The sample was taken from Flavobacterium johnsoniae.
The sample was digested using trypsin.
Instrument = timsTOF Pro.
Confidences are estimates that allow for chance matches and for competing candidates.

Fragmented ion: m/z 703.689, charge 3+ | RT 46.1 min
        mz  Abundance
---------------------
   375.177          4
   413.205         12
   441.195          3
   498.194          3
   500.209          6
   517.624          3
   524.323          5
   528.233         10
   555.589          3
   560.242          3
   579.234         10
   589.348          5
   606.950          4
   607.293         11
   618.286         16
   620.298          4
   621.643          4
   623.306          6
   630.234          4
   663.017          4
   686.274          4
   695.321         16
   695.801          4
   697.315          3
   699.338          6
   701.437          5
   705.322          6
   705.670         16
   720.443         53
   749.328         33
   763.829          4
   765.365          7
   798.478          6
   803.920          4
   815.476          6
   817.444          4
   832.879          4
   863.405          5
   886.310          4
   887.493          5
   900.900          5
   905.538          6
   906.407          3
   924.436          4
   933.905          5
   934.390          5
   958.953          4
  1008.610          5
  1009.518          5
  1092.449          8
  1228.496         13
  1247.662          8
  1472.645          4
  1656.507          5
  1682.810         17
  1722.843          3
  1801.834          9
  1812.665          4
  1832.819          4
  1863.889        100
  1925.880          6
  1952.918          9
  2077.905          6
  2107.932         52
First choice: KGLQPPVPSLDDIMNEAER
Probability: 0.90
Alternative assignments: none in contention
Modified residues: none | Formula: C90H149N25O31S | Matched intensity: 29% | Bonds covered: 6 of 18 | Taxon: Flavobacterium johnsoniae | Neutral mass: 2108.045 Da | Residues the ladder does not order: K1-Q4, P6-V7, P8-D12, N15-R19
What each peak is: 413.205 [internal PSLD], 524.323 [b5], 528.233 [internal PSLDD], 618.286 [y5], 695.321 [y12^2], 720.443 [b7], 749.328 [y6], 887.493 [b9-NH3], 1247.662 [b12], 1682.810 [y15]